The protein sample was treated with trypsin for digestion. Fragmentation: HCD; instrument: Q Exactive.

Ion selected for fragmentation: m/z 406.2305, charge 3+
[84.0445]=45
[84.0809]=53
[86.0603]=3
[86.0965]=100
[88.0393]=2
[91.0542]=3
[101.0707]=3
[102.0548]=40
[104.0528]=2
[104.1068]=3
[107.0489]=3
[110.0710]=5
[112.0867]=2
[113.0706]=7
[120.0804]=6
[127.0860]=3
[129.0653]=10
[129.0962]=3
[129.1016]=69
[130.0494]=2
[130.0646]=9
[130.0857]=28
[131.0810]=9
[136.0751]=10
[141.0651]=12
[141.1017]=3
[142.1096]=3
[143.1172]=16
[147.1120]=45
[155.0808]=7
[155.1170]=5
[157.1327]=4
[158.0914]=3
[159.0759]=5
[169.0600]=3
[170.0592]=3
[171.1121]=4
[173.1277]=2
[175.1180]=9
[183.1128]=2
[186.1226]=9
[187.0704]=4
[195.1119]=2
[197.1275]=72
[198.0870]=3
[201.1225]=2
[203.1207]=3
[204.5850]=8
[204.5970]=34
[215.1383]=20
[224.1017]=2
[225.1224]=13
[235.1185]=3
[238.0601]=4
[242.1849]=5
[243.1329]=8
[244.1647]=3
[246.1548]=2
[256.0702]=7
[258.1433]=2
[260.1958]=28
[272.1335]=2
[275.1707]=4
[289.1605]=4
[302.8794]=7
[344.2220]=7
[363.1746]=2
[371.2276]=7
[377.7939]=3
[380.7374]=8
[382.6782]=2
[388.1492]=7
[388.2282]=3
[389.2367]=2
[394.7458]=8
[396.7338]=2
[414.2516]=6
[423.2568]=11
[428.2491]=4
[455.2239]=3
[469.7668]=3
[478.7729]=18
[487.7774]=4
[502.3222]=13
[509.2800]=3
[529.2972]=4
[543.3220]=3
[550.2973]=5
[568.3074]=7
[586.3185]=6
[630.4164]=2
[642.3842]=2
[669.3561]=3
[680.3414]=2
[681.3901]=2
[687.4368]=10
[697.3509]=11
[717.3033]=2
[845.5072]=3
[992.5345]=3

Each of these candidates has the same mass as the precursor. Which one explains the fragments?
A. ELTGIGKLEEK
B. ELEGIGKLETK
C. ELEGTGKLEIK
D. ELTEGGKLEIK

Candidate C: ELEGTGKLEIK.

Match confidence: very strong, 99%
Fragment matches: 84.0445 -> E-H2O immonium; 84.0809 -> K-NH3 immonium; 86.0965 -> L/I immonium; 102.0548 -> a1; 129.1016 -> y1-H2O; 130.0857 -> y1-NH3; 147.1120 -> y1; 215.1383 -> a2; 225.1224 -> b2-H2O; 242.1849 -> y2-H2O; 243.1329 -> b2; 260.1958 -> y2; 344.2220 -> y6++; 371.2276 -> y3-H2O; 389.2367 -> y3; 394.7458 -> y7++; 414.2516 -> y8-H2O++; 423.2568 -> y8++; 428.2491 -> internal GKLE; 478.7729 -> y9-H2O++; 487.7774 -> y9++; 502.3222 -> y4; 630.4164 -> y5; 687.4368 -> y6; 697.3509 -> b7-H2O; 845.5072 -> y8